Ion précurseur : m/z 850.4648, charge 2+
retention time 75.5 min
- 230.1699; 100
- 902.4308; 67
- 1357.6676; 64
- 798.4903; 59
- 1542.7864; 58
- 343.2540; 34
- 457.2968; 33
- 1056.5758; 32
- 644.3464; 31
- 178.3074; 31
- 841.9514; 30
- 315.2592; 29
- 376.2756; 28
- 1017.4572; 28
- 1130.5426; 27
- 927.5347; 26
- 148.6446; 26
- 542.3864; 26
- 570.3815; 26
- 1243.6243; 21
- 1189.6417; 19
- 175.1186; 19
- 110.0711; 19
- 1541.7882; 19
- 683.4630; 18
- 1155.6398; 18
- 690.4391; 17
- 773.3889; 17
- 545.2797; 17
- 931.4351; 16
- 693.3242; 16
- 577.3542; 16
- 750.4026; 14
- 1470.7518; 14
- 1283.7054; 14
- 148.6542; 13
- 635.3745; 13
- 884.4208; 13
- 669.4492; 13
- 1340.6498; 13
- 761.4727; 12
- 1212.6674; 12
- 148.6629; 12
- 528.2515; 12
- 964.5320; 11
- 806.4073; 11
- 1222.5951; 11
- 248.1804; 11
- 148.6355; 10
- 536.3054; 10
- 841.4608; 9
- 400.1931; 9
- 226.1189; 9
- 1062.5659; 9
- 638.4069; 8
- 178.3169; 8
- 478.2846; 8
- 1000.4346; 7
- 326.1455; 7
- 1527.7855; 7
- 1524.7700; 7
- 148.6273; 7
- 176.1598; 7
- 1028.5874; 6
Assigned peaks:
  175.1186 y1
  230.1699 cleaved tag
  315.2592 a1
  343.2540 b1
  400.1931 y4-NH3
  457.2968 b2
  528.2515 y6-NH3
  542.3864 a3
  545.2797 y6
  570.3815 b3
  644.3464 y7
  683.4630 b4
  773.3889 y8
  798.4903 b5
  841.4608 precursor-H2O++
  841.9514 precursor-NH3++
  884.4208 y9-H2O
  902.4308 y9
  927.5347 b6
  1000.4346 y10-NH3
  1017.4572 y10
  1028.5874 a7
  1056.5758 b7
  1130.5426 y11
  1155.6398 b8
  1212.6674 b9
  1243.6243 y12
  1283.7054 b10
  1340.6498 y13-NH3
  1357.6676 y13
Proposed sequence: (+229.16)-INLLDEEVGAGGQR 99%
Calculated monoisotopic mass: 1698.9104 Da | Bond coverage: 11 of 13 | Precursor neutral mass: 1698.915 Da | Order not shown by the fragments: G11-Q13

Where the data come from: Origin (species): Arabidopsis thaliana. Sample conditions: strain: Col-4; material: seedlings; genotype: wild type; medium: half-strength Murashige and Skoog, 1% sucrose, agar; fraction: 5. The enzyme used for digestion was trypsin. Data were collected with HCD fragmentation on Orbitrap Fusion Lumos.